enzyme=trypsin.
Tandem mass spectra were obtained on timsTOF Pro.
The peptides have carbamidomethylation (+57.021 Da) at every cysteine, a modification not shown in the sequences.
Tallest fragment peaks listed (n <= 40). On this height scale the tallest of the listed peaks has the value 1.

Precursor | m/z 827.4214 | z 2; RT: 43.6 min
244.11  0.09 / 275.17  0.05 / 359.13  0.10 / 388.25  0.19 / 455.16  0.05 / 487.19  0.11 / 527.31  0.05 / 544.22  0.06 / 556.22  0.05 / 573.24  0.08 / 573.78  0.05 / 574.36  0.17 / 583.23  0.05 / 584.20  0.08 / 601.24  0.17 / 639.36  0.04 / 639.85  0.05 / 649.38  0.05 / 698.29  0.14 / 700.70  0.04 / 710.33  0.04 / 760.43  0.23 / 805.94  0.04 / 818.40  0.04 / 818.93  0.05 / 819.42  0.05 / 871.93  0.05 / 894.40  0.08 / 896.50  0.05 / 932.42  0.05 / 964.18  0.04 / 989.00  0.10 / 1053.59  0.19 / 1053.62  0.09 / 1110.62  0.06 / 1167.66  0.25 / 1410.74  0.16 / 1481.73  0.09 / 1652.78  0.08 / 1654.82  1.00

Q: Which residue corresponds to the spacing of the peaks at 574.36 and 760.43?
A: A difference of 186.07 is observed; it matches tryptophan (W), residue mass 186.08.

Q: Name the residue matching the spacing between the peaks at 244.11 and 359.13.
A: A residue mass of 115.03, that of aspartate (D), matches the observed gap of 115.02.

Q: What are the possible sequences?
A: GWDQGGPPVWSVLAGK [99%]

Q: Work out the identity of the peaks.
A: b2 = 244.11 | y3 = 275.17 | b3 = 359.13 | y4 = 388.25 | b4 = 487.19 | y10 2+ = 527.31 | b5 = 544.22 | y6 = 574.36 | b6-H2O = 583.23 | b6-NH3 = 584.20 | b6 = 601.24 | y13-H2O 2+ = 639.36 | y13-NH3 2+ = 639.85 | b7 = 698.29 | y7 = 760.43 | b9 = 894.40 | y10 = 1053.62 | y11 = 1110.62 | y12 = 1167.66 | y14 = 1410.74

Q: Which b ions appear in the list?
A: b2, b3, b4, b5, b6, b7 and b9.

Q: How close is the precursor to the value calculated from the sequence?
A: The deviation from the calculated m/z of 827.4228 is -1.7 ppm.